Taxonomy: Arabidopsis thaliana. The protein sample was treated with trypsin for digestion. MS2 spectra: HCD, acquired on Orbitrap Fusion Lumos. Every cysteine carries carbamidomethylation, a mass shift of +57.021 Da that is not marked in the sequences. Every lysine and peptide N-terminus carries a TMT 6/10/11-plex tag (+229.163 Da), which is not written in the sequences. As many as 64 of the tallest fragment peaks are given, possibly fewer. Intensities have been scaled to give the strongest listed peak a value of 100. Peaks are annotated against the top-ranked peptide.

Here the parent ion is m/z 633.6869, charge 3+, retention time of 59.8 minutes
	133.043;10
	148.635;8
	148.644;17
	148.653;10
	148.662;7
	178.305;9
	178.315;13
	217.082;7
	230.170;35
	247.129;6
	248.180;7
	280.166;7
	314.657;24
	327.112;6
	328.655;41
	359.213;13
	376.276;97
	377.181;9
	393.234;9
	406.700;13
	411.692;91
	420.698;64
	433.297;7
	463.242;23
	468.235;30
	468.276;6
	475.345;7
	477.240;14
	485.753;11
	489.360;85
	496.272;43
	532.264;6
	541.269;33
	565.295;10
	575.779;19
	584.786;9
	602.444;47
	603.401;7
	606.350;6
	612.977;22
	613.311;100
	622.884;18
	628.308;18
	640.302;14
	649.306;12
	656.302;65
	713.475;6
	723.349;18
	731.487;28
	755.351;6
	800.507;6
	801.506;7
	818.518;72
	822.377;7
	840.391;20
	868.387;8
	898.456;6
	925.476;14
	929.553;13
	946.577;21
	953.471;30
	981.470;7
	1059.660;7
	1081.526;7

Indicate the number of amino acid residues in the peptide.
The peptide is 12 residues long.

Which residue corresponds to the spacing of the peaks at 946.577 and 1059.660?
The residue mass of leucine or isoleucine (L/I) is 113.084, which matches the gap of 113.083.

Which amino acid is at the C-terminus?
It is lysine (K).

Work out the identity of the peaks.
376.276: y1 +K, 489.360: y2 +L, 602.444: y3 +L, 731.487: y4 +E, 818.518: y5 +S, 946.577: y6 +Q, 1059.660: y7 +L, 359.213: b1 +E, 496.272: b2 +H, 656.302: b3 +C, 328.655: b3(2+), 377.181: b4(2+) +P, 840.391: b5 +S, 420.698: b5(2+), 953.471: b6 +L, 477.240: b6(2+), 1081.526: b7 +Q, 541.269: b7(2+), 584.786: b8(2+) +S, 649.306: b9(2+) +E, 713.475: y4-H2O, 800.507: y5-H2O, 929.553: y6-NH3, 822.377: b5-H2O, 411.692: b5-H2O(2+), 468.235: b6-H2O(2+), 532.264: b7-H2O(2+), 575.779: b8-H2O(2+), 640.302: b9-H2O(2+), 468.276: a2, 628.308: a3, 925.476: a6, 217.082: internal SE, 133.043: imm. C(cam), 230.170: cleaved tag

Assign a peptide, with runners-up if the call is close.
EHCPSLQSELLK - 99%

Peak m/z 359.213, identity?
The peak at m/z 359.213 comes from b1, that is, the first residue (E), charge 1+.

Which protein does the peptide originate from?
BTB/POZ and MATH domain-containing protein 4 (BPM4, Q9SRV1), residues 374 to 385 (other genes whose proteins hold it: 4).